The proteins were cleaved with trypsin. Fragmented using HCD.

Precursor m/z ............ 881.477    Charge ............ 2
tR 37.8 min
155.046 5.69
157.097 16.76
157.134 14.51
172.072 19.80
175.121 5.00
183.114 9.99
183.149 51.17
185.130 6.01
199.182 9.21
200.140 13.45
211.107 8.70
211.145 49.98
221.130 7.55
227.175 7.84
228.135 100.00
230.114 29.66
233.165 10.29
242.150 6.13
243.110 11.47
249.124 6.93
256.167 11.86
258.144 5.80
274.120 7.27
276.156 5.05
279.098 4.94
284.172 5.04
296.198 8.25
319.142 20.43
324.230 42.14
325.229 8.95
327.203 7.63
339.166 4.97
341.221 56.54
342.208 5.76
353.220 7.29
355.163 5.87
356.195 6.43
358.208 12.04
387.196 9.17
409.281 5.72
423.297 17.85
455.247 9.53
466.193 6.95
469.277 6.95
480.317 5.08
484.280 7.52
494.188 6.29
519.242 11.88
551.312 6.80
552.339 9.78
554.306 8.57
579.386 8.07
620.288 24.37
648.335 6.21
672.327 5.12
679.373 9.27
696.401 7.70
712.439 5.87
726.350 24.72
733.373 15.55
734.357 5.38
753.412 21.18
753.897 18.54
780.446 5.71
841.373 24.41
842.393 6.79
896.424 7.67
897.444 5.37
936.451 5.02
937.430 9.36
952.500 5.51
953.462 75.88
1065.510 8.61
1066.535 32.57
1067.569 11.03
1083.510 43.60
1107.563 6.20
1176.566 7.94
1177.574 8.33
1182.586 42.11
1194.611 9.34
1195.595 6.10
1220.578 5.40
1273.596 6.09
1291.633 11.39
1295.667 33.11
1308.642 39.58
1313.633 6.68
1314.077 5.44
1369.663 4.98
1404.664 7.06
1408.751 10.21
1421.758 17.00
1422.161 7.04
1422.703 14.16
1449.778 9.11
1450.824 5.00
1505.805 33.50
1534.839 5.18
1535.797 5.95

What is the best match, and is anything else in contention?
INLLNQIGYITNEEK
ID confidence: 0.99

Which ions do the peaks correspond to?
276.156 (y2+) | 519.242 (y4+) | 620.288 (y5+) | 733.373 (y6+) | 896.424 (y7+) | 953.462 (y8+) | 1066.535 (y9+) | 1194.611 (y10+) | 1308.642 (y11+) | 1534.839 (y13+) | 228.135 (b2+) | 341.221 (b3+) | 696.401 (b6+) | 258.144 (y2-H2O+) | 1177.574 (y10-NH3+) | 1291.633 (y11-NH3+) | 211.107 (b2-NH3+) | 551.312 (b5-NH3+) | 679.373 (b6-NH3+) | 200.140 (a2+) | 356.195 (int LNQ) | 469.277 (int LLNQ)

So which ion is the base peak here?
The signal at m/z 228.135 is annotated b2+: the first 2 residues (IN), charge 1+.

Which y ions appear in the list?
y2, y4, y5, y6, y7, y8, y9, y10, y11 and y13.

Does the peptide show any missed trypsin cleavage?
No.

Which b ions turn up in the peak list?
b2, b3 and b6.